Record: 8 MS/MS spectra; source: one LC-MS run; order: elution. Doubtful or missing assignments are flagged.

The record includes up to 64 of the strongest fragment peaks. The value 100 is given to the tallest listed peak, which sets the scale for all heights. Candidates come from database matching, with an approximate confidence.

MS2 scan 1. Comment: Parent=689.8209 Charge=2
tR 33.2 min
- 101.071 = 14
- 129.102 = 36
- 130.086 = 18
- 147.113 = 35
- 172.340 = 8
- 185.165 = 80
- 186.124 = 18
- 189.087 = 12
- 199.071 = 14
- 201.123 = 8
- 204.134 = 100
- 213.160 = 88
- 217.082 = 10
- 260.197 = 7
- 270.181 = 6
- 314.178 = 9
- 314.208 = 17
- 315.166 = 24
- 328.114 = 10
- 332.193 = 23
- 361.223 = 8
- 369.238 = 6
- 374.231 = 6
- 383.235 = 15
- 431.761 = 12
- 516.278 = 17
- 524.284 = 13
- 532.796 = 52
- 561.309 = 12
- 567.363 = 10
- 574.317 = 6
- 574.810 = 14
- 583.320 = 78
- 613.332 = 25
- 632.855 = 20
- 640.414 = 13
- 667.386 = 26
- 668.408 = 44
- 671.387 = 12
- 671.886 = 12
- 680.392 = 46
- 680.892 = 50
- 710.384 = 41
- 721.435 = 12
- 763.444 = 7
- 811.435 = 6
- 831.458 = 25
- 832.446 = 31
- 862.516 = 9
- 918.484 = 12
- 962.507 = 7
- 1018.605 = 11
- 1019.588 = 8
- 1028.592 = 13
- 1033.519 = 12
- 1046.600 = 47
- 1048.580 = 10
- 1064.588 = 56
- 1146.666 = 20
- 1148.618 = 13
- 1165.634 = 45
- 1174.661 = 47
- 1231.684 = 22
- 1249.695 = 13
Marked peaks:
147.113 y1 +K
260.197 y2 +L
831.458 y8
918.484 y9 +S
1033.519 y10 +N(deam)
217.082 b2 +DT
129.102 y1-H2O
130.086 y1-NH3
199.071 b2-H2O
328.114 b3-H2O
189.087 a2
Best hit: DTEN(deam)SPTTSANLK - 85%; or other - 15%

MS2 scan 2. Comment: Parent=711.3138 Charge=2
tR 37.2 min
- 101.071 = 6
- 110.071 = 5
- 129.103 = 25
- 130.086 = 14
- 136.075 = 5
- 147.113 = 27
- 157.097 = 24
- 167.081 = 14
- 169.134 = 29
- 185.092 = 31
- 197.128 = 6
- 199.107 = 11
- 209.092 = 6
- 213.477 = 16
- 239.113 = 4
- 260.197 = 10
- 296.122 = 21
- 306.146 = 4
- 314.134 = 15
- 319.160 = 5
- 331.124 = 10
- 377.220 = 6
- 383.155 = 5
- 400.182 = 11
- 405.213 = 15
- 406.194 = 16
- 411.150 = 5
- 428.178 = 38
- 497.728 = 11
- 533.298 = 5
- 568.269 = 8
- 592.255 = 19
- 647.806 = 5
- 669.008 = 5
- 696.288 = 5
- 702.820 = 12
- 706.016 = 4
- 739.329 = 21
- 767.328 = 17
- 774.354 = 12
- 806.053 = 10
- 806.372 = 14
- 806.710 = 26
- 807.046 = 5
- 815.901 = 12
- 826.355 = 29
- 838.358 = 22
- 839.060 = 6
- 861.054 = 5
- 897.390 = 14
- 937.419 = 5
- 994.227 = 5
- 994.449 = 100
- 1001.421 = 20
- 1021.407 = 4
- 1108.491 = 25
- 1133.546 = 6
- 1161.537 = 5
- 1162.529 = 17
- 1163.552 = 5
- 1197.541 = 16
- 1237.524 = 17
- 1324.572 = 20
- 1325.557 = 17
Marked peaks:
147.113 y1 +K
319.160 y3 +GD
406.194 y4 +S
592.255 y6 +GE
739.329 y7 +F
826.355 y8 +S
897.390 y9 +A
994.449 y10 +P
497.728 y10^2+
1108.491 y11 +N
1237.524 y12 +E
1324.572 y13 +S
185.092 b2 +PS
314.134 b3 +E
428.178 b4 +N
129.103 y1-H2O
130.086 y1-NH3
167.081 b2-H2O
296.122 b3-H2O
411.150 b4-NH3
157.097 a2
400.182 a4
306.146 ASF internal
331.124 SEN internal
Best hit: PSENPASFGESGDK - 99%

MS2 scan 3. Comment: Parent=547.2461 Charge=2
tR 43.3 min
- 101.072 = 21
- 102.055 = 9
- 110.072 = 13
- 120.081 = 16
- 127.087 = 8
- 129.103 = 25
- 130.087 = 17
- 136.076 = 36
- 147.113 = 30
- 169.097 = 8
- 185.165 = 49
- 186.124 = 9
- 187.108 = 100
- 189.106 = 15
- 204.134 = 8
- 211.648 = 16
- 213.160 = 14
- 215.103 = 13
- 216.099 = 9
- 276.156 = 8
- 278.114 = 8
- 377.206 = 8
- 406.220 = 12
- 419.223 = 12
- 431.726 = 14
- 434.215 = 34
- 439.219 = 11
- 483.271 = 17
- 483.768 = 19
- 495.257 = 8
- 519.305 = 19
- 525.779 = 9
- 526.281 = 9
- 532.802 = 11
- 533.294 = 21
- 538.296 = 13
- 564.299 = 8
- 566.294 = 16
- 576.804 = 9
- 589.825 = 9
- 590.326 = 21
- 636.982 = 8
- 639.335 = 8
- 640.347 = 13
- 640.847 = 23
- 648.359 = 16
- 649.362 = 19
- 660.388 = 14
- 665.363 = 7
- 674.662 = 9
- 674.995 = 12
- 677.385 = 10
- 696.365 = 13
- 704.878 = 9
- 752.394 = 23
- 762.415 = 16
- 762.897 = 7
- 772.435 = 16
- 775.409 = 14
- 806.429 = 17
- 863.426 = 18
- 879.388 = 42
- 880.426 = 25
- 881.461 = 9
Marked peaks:
147.113 y1 +K
276.156 y2 +E
439.219 y3 +Y
879.388 y7
215.103 b2 +DV
129.103 y1-H2O
130.087 y1-NH3
187.108 a2
278.114 GGY internal
102.055 E immonium
136.076 Y immonium
Best hit: DVGGYYYEK - 65%; or other - 35%

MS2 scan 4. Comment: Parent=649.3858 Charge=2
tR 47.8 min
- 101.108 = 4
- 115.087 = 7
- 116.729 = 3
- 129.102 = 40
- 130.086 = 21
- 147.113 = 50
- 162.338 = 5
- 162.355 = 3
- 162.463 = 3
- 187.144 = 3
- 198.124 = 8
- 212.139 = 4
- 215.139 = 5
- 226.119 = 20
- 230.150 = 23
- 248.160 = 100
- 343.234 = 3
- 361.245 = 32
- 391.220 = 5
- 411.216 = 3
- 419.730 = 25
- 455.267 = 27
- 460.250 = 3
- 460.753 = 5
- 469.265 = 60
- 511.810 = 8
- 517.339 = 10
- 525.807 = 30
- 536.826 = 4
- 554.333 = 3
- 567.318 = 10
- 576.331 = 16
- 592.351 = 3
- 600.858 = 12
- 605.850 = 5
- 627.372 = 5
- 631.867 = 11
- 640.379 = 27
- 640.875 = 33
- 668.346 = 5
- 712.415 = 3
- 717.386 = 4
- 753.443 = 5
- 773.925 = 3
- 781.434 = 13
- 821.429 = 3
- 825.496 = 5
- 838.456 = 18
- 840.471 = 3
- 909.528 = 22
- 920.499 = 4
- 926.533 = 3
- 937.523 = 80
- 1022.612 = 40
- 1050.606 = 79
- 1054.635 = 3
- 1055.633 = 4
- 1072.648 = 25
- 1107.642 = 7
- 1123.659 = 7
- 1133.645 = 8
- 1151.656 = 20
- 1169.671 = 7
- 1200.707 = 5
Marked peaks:
147.113 y1 +K
248.160 y2 +T
361.245 y3 +I
517.339 y5 +GV
1072.648 y10
536.826 y10^2+
1200.707 y11 +Q
600.858 y11^2+
226.119 b2 +PQ
668.346 b6
781.434 b7 +I
391.220 b7^2+
838.456 b8 +G
419.730 b8^2+
937.523 b9 +V
469.265 b9^2+
1050.606 b10 +I
525.807 b10^2+
1151.656 b11 +T
576.331 b11^2+
129.102 y1-H2O
130.086 y1-NH3
230.150 y2-H2O
343.234 y3-H2O
1054.635 y10-H2O
821.429 b8-NH3
411.216 b8-NH3^2+
920.499 b9-NH3
460.753 b9-NH3^2+
1133.645 b11-H2O
198.124 a2
753.443 a7
909.528 a9
1022.612 a10
1123.659 a11
640.379 precursor-H2O^2+
640.875 precursor-NH3^2+
187.144 TI-CO internal
215.139 TI internal
101.108 K immonium
Best hit: PQGQRTIGVITK - 99%

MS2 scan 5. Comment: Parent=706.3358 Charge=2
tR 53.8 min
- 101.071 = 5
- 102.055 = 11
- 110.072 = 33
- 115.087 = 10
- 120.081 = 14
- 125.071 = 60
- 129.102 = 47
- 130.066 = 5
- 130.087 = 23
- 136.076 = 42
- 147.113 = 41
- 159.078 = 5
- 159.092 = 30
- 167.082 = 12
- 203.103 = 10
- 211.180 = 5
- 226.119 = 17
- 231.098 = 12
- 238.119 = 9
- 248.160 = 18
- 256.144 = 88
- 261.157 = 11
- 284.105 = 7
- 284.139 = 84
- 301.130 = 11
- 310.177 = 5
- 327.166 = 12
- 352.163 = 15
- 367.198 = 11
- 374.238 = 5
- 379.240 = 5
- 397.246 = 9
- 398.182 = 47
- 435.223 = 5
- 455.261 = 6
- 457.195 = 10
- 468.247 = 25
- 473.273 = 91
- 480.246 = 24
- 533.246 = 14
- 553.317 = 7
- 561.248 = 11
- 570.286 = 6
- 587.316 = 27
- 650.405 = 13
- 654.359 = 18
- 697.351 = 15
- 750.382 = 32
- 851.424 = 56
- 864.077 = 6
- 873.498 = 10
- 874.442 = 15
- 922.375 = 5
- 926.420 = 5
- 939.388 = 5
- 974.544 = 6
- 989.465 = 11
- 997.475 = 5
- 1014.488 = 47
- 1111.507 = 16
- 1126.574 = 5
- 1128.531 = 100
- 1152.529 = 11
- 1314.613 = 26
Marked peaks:
147.113 y1 +K
248.160 y2 +T
473.273 y4 +PQ
587.316 y5 +N
750.382 y6 +Y
851.424 y7 +T
1014.488 y8 +Y
1128.531 y9 +N
1314.613 y10 +W
284.139 b2 +PW
398.182 b3 +N
561.248 b4 +Y
939.388 b7 +TYN
129.102 y1-H2O
130.087 y1-NH3
455.261 y4-H2O
570.286 y5-NH3
1111.507 y9-NH3
922.375 b7-NH3
256.144 a2
533.246 a4
226.119 PQ internal
301.130 WN internal
327.166 PQT internal
101.071 Q immonium
136.076 Y immonium
159.092 W immonium
Best hit: PWNYTYNPQTK - 99%

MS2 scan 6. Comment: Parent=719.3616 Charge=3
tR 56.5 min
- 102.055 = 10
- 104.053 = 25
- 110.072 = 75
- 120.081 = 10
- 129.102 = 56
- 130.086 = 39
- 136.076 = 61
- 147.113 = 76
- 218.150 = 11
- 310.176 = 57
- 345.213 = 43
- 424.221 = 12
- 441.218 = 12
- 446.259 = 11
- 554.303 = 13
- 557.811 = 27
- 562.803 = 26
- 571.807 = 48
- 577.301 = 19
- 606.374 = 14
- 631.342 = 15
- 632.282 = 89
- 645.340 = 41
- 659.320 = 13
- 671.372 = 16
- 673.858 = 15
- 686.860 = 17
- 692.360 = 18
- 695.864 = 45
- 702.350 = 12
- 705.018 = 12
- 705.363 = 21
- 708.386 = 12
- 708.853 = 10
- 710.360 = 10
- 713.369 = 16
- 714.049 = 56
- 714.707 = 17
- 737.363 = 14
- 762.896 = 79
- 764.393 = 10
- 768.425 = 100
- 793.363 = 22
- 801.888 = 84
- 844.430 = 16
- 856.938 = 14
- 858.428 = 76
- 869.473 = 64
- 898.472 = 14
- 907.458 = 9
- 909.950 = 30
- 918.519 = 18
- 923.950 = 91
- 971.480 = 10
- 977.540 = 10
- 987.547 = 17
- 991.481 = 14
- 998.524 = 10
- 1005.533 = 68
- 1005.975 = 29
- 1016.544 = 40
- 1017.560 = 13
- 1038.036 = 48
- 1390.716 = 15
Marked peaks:
147.113 y1 +K
310.176 y2 +Y
441.218 y3 +M
554.303 y4 +L
762.896 y14^2+
632.282 b5
659.320 b12^2+
708.853 b13^2+ +V
737.363 b14^2+ +G
801.888 b15^2+ +E
858.428 b16^2+ +L
923.950 b17^2+ +M
129.102 y1-H2O
130.086 y1-NH3
102.055 E immonium
104.053 M immonium
136.076 Y immonium
Best hit: TRMQN(deam)QRGTGSVVGELMYK - 90%

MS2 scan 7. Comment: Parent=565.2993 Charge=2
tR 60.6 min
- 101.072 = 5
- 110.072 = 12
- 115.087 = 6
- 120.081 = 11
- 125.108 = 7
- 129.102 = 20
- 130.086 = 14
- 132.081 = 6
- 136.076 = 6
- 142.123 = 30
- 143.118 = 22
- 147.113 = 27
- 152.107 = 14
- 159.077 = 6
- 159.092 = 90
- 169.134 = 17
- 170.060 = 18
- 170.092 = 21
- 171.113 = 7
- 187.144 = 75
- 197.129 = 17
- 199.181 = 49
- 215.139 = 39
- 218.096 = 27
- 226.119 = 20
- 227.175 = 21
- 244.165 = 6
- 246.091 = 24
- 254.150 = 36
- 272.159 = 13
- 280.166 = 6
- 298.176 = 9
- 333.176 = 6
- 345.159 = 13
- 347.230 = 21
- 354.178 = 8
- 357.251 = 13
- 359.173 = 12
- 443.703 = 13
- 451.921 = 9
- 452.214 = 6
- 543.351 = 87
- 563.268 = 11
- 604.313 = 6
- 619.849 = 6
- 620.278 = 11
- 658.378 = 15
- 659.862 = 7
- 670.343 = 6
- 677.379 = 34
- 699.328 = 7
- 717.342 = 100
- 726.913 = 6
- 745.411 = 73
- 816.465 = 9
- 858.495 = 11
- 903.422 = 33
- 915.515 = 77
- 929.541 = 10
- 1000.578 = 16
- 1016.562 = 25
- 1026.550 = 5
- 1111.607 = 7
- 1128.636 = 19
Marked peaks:
147.113 y1 +K
563.268 y5
717.342 y7 +PG
359.173 y7^2+
903.422 y8 +W
452.214 y8^2+
227.175 b2 +II
129.102 y1-H2O
130.086 y1-NH3
699.328 y7-H2O
443.703 y8-NH3^2+
199.181 a2
159.092 W immonium
Best hit: IIWPGGETEK - 99%

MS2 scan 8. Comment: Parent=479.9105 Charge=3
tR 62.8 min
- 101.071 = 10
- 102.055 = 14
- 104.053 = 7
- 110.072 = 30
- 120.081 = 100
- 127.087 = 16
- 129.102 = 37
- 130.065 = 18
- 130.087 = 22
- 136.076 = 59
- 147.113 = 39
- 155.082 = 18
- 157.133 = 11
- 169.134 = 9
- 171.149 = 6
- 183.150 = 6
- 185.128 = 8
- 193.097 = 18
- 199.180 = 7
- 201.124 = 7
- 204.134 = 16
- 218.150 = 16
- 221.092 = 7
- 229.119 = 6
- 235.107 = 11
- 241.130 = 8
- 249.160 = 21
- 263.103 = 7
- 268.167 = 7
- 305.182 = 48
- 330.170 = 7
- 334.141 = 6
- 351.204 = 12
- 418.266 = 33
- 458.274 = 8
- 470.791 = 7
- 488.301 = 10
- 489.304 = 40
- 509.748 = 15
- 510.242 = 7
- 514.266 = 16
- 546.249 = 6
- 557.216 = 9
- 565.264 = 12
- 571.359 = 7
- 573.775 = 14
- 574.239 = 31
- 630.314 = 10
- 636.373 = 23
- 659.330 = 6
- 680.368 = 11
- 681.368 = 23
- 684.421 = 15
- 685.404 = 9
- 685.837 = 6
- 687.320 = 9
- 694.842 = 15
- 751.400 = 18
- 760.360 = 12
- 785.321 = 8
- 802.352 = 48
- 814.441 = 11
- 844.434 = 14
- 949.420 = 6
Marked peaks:
147.113 y1 +K
218.150 y2 +A
305.182 y3 +S
418.266 y4 +I
489.304 y5 +A
636.373 y6 +F
751.400 y7 +D
574.239 b5
687.320 b6 +I
802.352 b7 +D
949.420 b8 +F
129.102 y1-H2O
130.087 y1-NH3
201.124 y2-NH3
557.216 b5-NH3
785.321 b7-NH3
546.249 a5
659.330 a6
157.133 AI-CO internal
185.128 AI internal
229.119 ID internal
235.107 DF-CO internal
263.103 DF internal
334.141 DFA internal
102.055 E immonium
120.081 F immonium
Best hit: NERACIDFAISAK - 99%

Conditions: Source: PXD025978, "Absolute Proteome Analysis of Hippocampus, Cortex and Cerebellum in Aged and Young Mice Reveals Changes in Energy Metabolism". Biological source: Mus musculus. Label-free total protein approach proteomics comparing young (1 month) and aged (22 month) mouse brains. Hippocampus, frontal cortex and cerebellum from five animals per age group were analysed to assess age-related changes in energy metabolism and neurotransmission proteins. Brain regions lysed in SDS; MED FASP digestion with LysC then trypsin without cysteine alkylation; LC-MS/MS on Q Exactive HF; MaxQuant analysis with total protein approach quantification. Sample details: strain: C57BL/10J; extract: SDS lysate, MED FASP LysC and trypsin digest. Protease for the digest: trypsin. The measurements used Q Exactive HF as the mass spectrometer and HCD for fragmentation.